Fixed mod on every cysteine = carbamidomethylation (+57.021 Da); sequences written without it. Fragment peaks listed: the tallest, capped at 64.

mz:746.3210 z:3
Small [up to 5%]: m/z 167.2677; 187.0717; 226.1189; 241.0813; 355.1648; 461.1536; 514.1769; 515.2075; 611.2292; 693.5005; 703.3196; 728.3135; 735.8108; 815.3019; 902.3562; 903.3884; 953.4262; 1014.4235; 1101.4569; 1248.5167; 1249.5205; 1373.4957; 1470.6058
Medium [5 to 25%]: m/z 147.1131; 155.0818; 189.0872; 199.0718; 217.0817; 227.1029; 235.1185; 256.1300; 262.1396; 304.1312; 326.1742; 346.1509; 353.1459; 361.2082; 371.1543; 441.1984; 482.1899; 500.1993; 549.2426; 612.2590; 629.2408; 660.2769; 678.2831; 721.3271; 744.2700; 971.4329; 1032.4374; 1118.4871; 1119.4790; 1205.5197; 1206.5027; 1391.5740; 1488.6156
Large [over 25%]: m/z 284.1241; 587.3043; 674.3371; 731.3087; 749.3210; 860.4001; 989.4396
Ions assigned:
y1	147.1131
y2	262.1396
y3	361.2082
y5	587.3043
y6	674.3371
y8	860.4001
y9	989.4396
y10	1118.4871
y11	1205.5197
y13	1391.5740
y14	1488.6156
b2	235.1185
b5	549.2426
b6	678.2831
b7	749.3210
b9	903.3884
b10	1032.4374
b11	1119.4790
b12	1248.5167
y9-H2O	971.4329
y14-H2O	1470.6058
y14-H2O^2+	735.8108
b3-H2O	346.1509
b6-H2O	660.2769
b7-H2O	731.3087
b10-H2O	1014.4235
b11-H2O	1101.4569
a7	721.3271
internal-PG	155.0818
internal-EG	187.0717
internal-ES-CO	189.0872
internal-ES-H2O	199.0718
internal-ES	217.0817
internal-APG	226.1189
internal-PE	227.1029
internal-ASP	256.1300
internal-PEG	284.1241
internal-PGES	371.1543
internal-PEVD	441.1984
internal-SEED	461.1536
internal-PGESE	500.1993
internal-PEGQEA	612.2590
internal-PGESEE	629.2408
b12 isotope	1249.5205
Interpretation: HPEGQEAPGESEEDASPEVDK
Assignment confidence: 0.99
Formula: C91H137N25O41 | Precursor mass error: +0.4 ppm | Share of listed intensity explained: 86% | Bond coverage: 15 of 20 | Source protein: Secretogranin-1 (CHGB, P23389) | Residues: 239-259 | Observed mass: 2235.941 Da

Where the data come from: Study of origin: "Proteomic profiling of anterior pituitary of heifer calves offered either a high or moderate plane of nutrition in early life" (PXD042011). The sample originates from Bos taurus. Sample conditions: material: anterior pituitary; time: 21 weeks of age. The enzyme used for digestion was trypsin. Which instrument and fragmentation? Q Exactive HF and HCD.